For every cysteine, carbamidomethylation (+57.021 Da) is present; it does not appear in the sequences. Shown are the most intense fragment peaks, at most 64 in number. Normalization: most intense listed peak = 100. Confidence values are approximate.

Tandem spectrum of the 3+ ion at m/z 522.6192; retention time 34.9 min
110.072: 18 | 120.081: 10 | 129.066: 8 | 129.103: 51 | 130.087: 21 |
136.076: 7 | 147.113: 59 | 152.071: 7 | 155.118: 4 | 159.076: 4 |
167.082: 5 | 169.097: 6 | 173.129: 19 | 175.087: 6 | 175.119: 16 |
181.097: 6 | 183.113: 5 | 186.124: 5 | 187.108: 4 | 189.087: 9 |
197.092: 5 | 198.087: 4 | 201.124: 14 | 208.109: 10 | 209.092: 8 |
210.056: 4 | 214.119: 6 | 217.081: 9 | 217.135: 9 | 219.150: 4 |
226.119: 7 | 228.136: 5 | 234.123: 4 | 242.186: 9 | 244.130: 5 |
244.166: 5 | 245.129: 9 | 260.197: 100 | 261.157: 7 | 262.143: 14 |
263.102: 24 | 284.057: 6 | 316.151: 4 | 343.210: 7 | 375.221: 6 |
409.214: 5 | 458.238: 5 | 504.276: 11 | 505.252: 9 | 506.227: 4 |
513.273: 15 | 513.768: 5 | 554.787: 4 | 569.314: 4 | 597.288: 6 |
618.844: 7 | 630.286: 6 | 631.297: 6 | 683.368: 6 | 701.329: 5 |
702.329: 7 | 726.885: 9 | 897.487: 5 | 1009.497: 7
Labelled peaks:
147.113 → y1 +K
260.197 → y2 +I
569.314 → y9++
618.844 → y10++ +V
683.368 → y11++ +E
726.885 → y12++ +S
201.124 → b2 +LS
129.103 → y1-H2O
130.087 → y1-NH3
242.186 → y2-H2O
183.113 → b2-H2O
173.129 → a2
316.151 → internal SEV
110.072 → H immonium
Potential peptides:
1) LSEVINNRHENIK | 99%
Mods: none
Calculated mass: 1564.8322 Da
Share of listed intensity explained: 48%
Organism: Caenorhabditis elegans
Precursor neutral mass: 1564.836 Da
Order not fixed by the main ion series: I5-N11

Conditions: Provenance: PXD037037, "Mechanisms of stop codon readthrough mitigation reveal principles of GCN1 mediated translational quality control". Species in the dataset: Caenorhabditis elegans and Homo sapiens. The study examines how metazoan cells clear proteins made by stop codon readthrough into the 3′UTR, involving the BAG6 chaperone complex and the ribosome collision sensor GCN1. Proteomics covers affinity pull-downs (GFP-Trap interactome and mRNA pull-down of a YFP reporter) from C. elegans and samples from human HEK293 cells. Proteolysis was carried out with trypsin. Fragment spectra were generated by HCD and measured on Q Exactive HF.